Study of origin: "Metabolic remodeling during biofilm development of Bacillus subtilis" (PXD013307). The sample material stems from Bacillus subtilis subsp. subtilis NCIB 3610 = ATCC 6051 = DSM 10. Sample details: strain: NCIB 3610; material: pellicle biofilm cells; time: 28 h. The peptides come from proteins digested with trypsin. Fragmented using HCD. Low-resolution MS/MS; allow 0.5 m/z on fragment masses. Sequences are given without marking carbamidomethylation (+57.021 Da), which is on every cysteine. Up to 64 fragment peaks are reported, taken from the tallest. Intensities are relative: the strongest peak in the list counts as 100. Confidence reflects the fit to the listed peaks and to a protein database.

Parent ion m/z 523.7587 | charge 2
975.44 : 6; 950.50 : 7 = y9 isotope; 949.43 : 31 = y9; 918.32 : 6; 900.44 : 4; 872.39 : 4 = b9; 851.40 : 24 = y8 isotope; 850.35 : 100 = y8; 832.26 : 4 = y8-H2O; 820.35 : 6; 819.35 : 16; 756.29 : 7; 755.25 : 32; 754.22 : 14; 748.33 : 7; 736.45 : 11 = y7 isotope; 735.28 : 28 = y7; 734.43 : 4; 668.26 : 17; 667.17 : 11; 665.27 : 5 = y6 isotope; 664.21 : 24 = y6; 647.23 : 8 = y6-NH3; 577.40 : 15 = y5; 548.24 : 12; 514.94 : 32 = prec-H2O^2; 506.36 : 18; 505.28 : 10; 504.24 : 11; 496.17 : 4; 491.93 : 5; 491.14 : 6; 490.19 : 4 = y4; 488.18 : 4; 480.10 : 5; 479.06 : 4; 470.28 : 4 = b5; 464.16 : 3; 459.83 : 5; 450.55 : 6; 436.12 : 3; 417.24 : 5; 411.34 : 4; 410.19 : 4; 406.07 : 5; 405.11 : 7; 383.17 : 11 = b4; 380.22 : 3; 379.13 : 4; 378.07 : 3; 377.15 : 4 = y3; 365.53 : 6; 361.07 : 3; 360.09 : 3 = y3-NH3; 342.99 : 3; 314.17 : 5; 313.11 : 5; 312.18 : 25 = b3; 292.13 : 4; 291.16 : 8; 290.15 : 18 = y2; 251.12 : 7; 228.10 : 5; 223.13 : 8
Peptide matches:
  PVDASSLSDR | high
Modifications: none; Monoisotopic mass: 1045.5040 Da; Bond coverage: 9 of 9; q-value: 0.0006; Protein match: Uncharacterized lipoprotein YcdA (ycdA, O34538); Organism: Bacillus subtilis